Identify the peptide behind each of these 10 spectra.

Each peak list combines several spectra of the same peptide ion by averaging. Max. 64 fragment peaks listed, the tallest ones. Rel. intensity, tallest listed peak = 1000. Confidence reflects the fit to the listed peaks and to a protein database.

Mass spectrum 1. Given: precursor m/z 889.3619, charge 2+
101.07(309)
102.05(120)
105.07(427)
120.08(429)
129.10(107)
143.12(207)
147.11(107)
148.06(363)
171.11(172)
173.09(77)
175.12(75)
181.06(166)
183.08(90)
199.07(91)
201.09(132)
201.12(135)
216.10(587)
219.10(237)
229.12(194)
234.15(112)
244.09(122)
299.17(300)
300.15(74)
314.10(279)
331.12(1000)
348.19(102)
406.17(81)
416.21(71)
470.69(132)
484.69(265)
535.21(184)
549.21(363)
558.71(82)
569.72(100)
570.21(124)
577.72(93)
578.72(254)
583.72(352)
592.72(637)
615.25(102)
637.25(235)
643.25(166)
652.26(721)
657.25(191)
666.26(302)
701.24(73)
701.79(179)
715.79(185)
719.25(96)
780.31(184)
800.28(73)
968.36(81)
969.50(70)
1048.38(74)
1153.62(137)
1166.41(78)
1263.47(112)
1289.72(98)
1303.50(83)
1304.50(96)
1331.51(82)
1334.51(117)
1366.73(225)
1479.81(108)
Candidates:
#1 SQDLASQAEESFVEAE with a potassium ion in place of a proton (+37.956 Da) (unlocalised), confident
Fragment ions:
101.07: immonium Q
102.05: immonium E
120.08: immonium F
148.06: y1
199.07: b2-NH3
201.09: y2-H2O
216.10: b2
219.10: y2
300.15: internal DLA
314.10: b3-NH3
331.12: b3
701.24: y6-H2O
719.25: y6
1048.38: y9
1263.47: y11
1334.51: y12

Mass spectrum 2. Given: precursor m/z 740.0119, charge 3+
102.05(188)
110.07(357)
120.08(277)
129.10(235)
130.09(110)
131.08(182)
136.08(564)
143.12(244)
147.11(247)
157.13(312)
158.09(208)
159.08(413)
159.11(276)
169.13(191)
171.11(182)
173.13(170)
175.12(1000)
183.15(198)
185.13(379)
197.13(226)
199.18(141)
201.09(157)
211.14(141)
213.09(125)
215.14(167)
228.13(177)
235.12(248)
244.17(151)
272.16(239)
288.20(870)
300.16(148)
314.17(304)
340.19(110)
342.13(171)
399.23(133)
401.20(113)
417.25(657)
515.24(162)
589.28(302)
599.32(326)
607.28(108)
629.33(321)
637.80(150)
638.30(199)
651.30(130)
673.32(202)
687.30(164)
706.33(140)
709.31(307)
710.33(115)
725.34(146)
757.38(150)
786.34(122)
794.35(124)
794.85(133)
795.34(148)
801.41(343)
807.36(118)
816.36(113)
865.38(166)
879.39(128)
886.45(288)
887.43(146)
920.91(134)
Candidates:
#1 TGLEAAPHLTC[Carbamidomethyl]IDATPDELR with a potassium ion in place of a proton (+37.956 Da); the site is not settled, fairly confident
Fragment ions:
102.05: immonium E
110.07: immonium H
131.08: a2
158.09: y1-NH3
159.08: b2
175.12: y1
244.17: a3
272.16: b3
288.20: y2
300.16: internal GLE
314.17: internal LEA
342.13: internal PDE
399.23: y3-H2O
401.20: b4
417.25: y3
515.24: y4-NH3
629.33: y5
706.33: y19+++
709.31: b13++
786.34: b15-H2O++
801.41: y7
865.38: y15-NH3++

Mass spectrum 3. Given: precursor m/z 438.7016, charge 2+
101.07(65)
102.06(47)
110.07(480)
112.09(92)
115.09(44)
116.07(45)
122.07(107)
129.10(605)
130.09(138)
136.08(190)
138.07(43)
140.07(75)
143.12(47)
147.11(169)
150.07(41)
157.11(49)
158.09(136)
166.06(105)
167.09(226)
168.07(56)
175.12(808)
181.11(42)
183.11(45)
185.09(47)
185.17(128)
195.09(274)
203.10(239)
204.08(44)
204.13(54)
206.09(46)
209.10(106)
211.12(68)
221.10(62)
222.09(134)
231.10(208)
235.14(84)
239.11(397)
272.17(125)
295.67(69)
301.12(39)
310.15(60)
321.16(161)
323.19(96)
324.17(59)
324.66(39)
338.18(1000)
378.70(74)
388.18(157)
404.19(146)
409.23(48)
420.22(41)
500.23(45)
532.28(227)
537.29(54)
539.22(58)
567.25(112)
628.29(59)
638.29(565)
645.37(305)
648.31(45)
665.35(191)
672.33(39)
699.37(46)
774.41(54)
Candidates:
#1 THANDYR, confident
Calculated monoisotopic mass: 875.3886 Da | Matched intensity: 48%
Fragment ions:
110.07: immonium H
112.09: immonium R-NH3
136.08: immonium Y
157.11: y1-H2O
158.09: y1-NH3
175.12: y1
181.11: internal HA-CO
209.10: internal HA
211.12: a2
221.10: b2-H2O
239.11: b2
301.12: internal AND
310.15: b3
321.16: y2-NH3
338.18: y2
388.18: y6++
539.22: b5
567.25: y4
638.29: y5

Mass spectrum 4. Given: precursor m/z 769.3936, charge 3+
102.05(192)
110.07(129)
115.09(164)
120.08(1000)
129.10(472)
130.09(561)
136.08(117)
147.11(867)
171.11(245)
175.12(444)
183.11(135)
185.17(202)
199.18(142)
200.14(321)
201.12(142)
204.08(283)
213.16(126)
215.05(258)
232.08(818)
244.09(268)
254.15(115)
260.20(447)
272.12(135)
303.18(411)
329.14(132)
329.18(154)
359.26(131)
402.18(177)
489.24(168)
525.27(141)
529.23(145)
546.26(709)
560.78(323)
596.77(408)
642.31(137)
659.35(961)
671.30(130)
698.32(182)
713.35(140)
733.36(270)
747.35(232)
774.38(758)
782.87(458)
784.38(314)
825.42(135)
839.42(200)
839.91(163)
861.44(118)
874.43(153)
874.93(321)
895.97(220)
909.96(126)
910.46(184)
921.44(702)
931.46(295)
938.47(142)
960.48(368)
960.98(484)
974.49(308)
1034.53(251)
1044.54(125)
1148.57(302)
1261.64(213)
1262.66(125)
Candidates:
#1 LGGEVADAAF[Deamidated]IINLFDLGGEQR, confident
Calculated monoisotopic mass: 2305.1590 Da | Matched intensity: 40%
Fragment ions:
102.05: immonium E
120.08: immonium F
171.11: b2
175.12: y1
200.14: a3
244.09: internal GGE
303.18: y2
329.14: internal ADAA
489.24: y4
529.23: y5-NH3
546.26: y5
642.31: b7
659.35: y6
713.35: b8
774.38: y7
784.38: b9
921.44: y8
1034.53: y9
1148.57: y10

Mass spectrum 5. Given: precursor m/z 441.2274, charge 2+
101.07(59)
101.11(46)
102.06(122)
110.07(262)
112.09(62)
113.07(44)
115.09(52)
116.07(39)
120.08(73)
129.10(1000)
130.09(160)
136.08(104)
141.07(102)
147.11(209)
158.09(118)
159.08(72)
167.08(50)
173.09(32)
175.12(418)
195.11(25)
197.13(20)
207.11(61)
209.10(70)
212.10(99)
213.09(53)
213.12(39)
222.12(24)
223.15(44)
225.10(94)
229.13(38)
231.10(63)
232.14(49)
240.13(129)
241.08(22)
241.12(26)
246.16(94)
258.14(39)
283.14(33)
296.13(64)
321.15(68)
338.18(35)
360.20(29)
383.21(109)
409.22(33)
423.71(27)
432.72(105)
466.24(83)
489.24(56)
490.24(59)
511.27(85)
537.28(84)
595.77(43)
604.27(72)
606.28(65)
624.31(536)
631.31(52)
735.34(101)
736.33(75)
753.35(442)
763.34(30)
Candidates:
#1 KESAGAYR, confident
Calculated monoisotopic mass: 880.4403 Da | Matched intensity: 42%
Fragment ions:
101.11: a1
102.06: immonium E
112.09: immonium R-NH3
136.08: immonium Y
158.09: y1-NH3
175.12: y1
240.13: b2-H2O
241.12: b2-NH3
258.14: b2
321.15: y2-NH3
338.18: y2
409.22: y3
432.72: parent-NH3++
466.24: y4
537.28: y5
624.31: y6
735.34: y7-H2O
736.33: y7-NH3
753.35: y7

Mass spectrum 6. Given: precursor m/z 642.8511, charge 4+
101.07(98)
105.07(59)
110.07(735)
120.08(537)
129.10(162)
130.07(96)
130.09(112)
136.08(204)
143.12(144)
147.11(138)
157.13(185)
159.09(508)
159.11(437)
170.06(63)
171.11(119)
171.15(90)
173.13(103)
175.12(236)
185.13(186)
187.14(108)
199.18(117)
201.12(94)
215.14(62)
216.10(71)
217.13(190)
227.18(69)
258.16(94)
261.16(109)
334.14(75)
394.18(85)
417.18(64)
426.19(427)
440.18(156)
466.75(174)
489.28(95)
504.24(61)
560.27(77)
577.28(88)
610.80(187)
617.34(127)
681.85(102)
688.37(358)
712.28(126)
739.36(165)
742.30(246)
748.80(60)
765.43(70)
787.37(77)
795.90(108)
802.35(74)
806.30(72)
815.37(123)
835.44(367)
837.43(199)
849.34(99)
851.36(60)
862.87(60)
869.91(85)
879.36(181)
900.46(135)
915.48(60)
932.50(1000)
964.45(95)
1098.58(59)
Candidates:
#1 VRSGVRSVMIDVSHLPFAQNISR, fairly confident
Calculated monoisotopic mass: 2567.3755 Da | Matched intensity: 35%
Fragment ions:
101.07: immonium Q
110.07: immonium H
120.08: b2-NH3++
175.12: y1
466.75: y8++
489.28: y4
617.34: y5
688.37: y6
835.44: y7
932.50: y8

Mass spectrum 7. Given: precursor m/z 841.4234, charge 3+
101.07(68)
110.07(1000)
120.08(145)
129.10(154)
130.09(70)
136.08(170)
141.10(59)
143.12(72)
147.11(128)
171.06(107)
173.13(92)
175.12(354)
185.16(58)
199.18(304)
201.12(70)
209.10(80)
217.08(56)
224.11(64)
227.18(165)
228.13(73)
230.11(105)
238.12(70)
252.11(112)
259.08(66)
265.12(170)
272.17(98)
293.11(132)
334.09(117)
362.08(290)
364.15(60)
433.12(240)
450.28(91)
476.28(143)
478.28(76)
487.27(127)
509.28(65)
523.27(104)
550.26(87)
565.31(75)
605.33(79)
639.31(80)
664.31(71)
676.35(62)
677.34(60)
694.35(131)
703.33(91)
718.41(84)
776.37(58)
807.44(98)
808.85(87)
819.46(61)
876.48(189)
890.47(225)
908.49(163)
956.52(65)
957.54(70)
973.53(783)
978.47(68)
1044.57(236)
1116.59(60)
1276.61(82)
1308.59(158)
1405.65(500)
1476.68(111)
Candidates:
#1 LLNHSELTHAPC[Hex]APGTLETLSR, confident
Calculated monoisotopic mass: 2521.2483 Da | Matched intensity: 57%
Fragment ions:
110.07: immonium H
173.13: internal LS-CO
175.12: y1
199.18: a2
201.12: internal LS
209.10: internal HA
217.08: internal SE
224.11: internal NH-CO
227.18: b2
228.13: internal LN
252.11: internal NH
450.28: a4
476.28: y4
478.28: b4
487.27: y9++
523.27: b9++
565.31: b5
605.33: y5
676.35: b6-H2O
694.35: b6
718.41: y6
807.44: b7
819.46: y7
876.48: y8
890.47: b8-H2O
908.49: b8
956.52: y9-NH3
973.53: y9
1044.57: y10
1116.59: b10

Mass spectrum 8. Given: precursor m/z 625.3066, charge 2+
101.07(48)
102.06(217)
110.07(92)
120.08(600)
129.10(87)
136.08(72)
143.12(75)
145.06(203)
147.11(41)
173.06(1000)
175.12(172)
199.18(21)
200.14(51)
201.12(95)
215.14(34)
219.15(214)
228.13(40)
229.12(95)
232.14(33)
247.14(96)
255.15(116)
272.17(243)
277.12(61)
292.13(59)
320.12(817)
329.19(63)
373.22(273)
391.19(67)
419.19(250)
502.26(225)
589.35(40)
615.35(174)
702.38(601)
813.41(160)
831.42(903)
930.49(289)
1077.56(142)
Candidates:
#1 [Carbamyl]-EFVESLETPR, confident
Calculated monoisotopic mass: 1248.5986 Da | Matched intensity: 89%
Fragment ions:
102.06: immonium E
120.08: immonium F
145.06: a1
173.06: b1
175.12: y1
201.12: internal SL
219.15: internal FV-CO
229.12: internal VE
247.14: internal FV
255.15: y2-NH3
272.17: y2
292.13: a2
320.12: b2
373.22: y3
419.19: b3
502.26: y4
615.35: y5
702.38: y6
813.41: y7-H2O
831.42: y7
930.49: y8
1077.56: y9

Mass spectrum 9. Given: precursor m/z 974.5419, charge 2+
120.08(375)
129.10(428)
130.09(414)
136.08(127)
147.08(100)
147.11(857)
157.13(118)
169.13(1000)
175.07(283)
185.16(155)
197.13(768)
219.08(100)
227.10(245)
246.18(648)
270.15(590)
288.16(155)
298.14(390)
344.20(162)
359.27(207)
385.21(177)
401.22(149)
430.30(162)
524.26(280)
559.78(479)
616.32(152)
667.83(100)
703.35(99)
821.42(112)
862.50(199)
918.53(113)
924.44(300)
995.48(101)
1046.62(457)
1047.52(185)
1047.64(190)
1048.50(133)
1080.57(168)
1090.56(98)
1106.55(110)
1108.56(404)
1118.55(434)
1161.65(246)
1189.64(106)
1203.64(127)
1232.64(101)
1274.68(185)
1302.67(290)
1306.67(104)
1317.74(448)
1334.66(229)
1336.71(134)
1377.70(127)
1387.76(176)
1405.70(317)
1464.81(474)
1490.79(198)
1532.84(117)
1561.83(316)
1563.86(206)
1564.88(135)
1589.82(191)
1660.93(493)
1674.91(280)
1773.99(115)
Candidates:
#1 SSIPVFGVDALPEALALVK plus a sodium ion in place of a proton (+21.982 Da), site not determined, confident
Fragment ions:
120.08: immonium F
129.10: y1-H2O
130.09: y1-NH3
147.08: a2
147.11: y1
169.13: internal PV-CO
175.07: b2
197.13: internal PV
246.18: y2
270.15: b3-H2O
288.16: b3
344.20: internal PVF
359.27: y3
385.21: b4
401.22: internal PVFG
430.30: y4
862.50: y8
1046.62: y10
1047.64: y10 isotope
1161.65: y11
1306.67: a13
1317.74: y13
1334.66: b13
1377.70: a14
1405.70: b14
1464.81: y14
1561.83: a16
1589.82: b16
1660.93: y16

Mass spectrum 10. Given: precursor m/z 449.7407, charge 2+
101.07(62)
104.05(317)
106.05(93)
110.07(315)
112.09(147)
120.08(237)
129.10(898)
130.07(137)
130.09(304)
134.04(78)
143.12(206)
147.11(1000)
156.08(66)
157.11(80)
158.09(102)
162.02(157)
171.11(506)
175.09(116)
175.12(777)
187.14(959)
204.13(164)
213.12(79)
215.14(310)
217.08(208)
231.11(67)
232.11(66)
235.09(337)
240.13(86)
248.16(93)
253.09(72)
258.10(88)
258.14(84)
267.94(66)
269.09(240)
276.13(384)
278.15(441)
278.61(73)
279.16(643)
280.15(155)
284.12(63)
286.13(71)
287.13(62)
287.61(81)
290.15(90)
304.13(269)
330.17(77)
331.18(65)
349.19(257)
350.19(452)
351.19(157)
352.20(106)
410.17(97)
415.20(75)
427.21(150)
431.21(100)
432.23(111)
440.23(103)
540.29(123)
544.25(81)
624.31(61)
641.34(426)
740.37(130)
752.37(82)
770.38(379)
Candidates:
#1 KETLHDR, confident
Calculated monoisotopic mass: 897.4668 Da | Matched intensity: 22%
Fragment ions:
110.07: immonium H
112.09: immonium R-NH3
157.11: y1-H2O
158.09: y1-NH3
175.12: y1
240.13: b2-H2O
258.14: b2
290.15: y2
410.17: y3-NH3
427.21: y3
540.29: y4
624.31: y5-NH3
641.34: y5
752.37: y6-H2O
770.38: y6

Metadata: The biological source of the sample is Escherichia coli. Note that fragmentation was by HCD.